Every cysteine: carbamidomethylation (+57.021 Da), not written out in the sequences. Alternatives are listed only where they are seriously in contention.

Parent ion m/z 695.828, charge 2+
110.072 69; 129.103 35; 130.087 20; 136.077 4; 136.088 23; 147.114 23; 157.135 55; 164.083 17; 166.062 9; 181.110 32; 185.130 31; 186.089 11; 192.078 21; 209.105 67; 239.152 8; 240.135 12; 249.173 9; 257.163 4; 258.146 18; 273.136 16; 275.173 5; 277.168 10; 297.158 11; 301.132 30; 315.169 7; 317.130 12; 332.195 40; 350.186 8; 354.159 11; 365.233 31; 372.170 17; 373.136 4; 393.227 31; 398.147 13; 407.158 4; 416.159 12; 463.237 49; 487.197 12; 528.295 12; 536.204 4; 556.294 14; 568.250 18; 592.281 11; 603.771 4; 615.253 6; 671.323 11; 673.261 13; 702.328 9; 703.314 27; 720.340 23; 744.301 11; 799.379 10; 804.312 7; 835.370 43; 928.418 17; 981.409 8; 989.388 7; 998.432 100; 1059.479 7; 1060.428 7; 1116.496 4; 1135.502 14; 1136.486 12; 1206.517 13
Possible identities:
  AIAHYDQQ(deam)MGQK (0.99)
Mods: deamidation on Q8
Elemental formula: C59H91N17O20S
Monoisotopic mass: 1389.6347 Da
Bond coverage: 10 of 11
Precursor neutral mass: 1389.641 Da
What each peak is:
998.432: y8
110.072: immonium H
209.105: int(AH)
157.135: a2
463.237: y4
835.370: y7
332.195: y3
129.103: y1-H2O
181.110: int(AH-CO)
185.130: b2
365.233: a4
393.227: b4
301.132: int(HY)
703.314: y6-NH3
720.340: y6
147.114: y1
130.087: y1-NH3
258.146: y2-NH3
568.250: y9²⁺
372.170: int(AHY)
928.418: b8
273.136: int(HY-CO)
556.294: b5
1135.502: y9
487.197: int(AHYD)
528.295: a5
317.130: int(MGQ)
416.159: int(HYD)
671.323: b6
592.281: y5
186.089: int(GQ)
799.379: b7
981.409: y8-NH3
315.169: y3-NH3
275.173: y2
373.136: int(DQQ(deam))
257.163: y2-H2O
1116.496: b10
407.158: int(YDQ)
603.771: y10²⁺
536.204: int(YDQQ(deam))
136.077: immonium Y

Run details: Sample origin: Homo sapiens. The protease here was trypsin. Fragmentation used: HCD.